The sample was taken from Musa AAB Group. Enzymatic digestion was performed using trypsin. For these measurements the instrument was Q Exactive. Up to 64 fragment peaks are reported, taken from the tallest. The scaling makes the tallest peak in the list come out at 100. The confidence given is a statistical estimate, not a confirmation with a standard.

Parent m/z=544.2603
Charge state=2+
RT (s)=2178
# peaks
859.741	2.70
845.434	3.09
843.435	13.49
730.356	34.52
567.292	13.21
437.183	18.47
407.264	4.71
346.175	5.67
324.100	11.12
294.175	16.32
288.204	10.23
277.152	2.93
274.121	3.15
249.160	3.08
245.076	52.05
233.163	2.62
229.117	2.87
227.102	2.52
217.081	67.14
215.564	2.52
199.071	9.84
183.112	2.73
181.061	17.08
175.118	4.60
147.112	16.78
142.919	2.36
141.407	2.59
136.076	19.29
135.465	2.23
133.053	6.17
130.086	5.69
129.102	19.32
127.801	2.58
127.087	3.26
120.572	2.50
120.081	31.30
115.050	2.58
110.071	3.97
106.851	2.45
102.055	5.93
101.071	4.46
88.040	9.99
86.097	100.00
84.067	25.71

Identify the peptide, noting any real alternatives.
DEIYC[+57.0215]LFK
Estimated confidence: near certain, 99%

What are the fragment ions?
imm(L/I) at 86.097 | a1 at 88.040 | imm(E) at 102.055 | imm(F) at 120.081 | y1-H2O at 129.102 | y1-NH3 at 130.086 | imm(Y) at 136.076 | y1 at 147.112 | a2 at 217.081 | b2 at 245.076 | int(C[+57.0215]L) at 274.121 | y2-NH3 at 277.152 | int(YC[+57.0215]) at 324.100 | y3 at 407.264 | int(IYC[+57.0215]) at 437.183 | y4 at 567.292 | y5 at 730.356 | y6 at 843.435

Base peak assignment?
That's imm(L/I) at m/z 86.097, in other words the immonium ion of leucine or isoleucine.